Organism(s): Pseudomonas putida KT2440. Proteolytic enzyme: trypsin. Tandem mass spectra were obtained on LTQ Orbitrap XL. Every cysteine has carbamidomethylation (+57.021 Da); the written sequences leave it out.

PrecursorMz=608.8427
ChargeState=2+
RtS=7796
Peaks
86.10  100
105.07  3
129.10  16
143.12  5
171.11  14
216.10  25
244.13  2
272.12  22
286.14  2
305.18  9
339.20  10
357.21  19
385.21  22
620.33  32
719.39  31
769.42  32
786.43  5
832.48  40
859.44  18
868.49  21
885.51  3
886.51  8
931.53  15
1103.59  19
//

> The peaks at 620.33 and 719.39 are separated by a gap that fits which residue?
The gap comes to 99.06. The residue that fits is valine (V), residue mass 99.07.

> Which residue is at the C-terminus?
Lysine (K)

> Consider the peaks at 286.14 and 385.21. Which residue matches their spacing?
The observed gap, 99.07, agrees with the residue mass of valine (V), 99.07.

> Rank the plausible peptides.
LN[+0.9840]GVLVSVETGK
Confidence in the match: very high
Alternative assignments: none

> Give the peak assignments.
L/I immonium: 86.10
y1-H2O: 129.10
internal N[+0.9840]GV: 272.12
b3: 286.14
y3: 305.18
a4: 357.21
b4: 385.21
y6: 620.33
y7: 719.39
y8: 832.48
y9: 931.53
y11: 1103.59